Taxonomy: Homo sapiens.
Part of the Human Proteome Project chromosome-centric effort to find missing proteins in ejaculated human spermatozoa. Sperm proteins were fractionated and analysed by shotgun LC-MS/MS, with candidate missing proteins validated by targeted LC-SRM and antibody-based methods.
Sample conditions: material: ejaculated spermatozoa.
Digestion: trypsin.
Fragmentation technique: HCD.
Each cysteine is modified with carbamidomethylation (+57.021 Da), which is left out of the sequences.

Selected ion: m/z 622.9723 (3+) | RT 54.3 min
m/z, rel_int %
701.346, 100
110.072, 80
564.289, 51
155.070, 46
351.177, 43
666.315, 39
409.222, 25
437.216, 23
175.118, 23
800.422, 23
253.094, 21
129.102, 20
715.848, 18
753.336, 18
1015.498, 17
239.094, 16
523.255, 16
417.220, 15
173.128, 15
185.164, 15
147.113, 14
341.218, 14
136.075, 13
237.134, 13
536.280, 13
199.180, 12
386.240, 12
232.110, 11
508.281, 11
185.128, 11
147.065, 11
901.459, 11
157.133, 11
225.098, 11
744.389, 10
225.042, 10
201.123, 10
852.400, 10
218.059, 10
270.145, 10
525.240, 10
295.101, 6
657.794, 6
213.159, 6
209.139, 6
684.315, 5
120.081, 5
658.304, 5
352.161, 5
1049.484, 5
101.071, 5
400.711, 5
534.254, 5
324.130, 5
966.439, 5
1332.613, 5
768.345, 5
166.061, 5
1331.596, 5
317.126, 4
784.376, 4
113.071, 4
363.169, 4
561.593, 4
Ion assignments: 175.118 (y1 +R) | 417.220 (y3 +NQ) | 564.289 (y4 +F) | 701.346 (y5 +H) | 351.177 (y5 2+) | 800.422 (y6 +V) | 400.711 (y6 2+) | 901.459 (y7 +T) | 1015.498 (y8 +N) | 666.315 (y11 2+ +GCV) | 715.848 (y12 2+ +V) | 784.376 (y13 2+ +H) | 523.255 (y13 3+) | 185.128 (b2 +LA) | 437.216 (b4 +DH) | 536.280 (b5 +V) | 753.336 (b7 +GC) | 852.400 (b8 +V) | 966.439 (b9 +N) | 534.254 (b10 2+ +T) | 684.315 (y5-NH3) | 657.794 (y11-NH3 2+) | 1049.484 (b10-H2O) | 525.240 (b10-H2O 2+) | 157.133 (a2) | 173.128 (internal-TV-CO) | 201.123 (internal-TV) | 209.139 (internal-HV-CO) | 218.059 (internal-GC) | 225.098 (internal-DH-CO) | 237.134 (internal-HV) | 253.094 (internal-DH) | 317.126 (internal-VGC) | 324.130 (internal-ADH) | 352.161 (internal-DHV) | 101.071 (immonium Q) | 110.072 (immonium H) | 120.081 (immonium F)
Proposed peptides:
  LADHVGCVNTVHFNQR - 99%
Modified residues: only the fixed ones | Elemental formula: C79H123N27O24S | Calculated monoisotopic mass: 1865.8955 Da | Error: -0.2 ppm | Share of listed intensity explained: 69% | Protein: DDB1- and CUL4-associated factor 8-like protein 2 (DCAF8L2, P0C7V8) | Residues: 224-239 | Protein's organism: Homo sapiens | Order not shown by the fragments: L1-A2, G6-C7, N14-Q15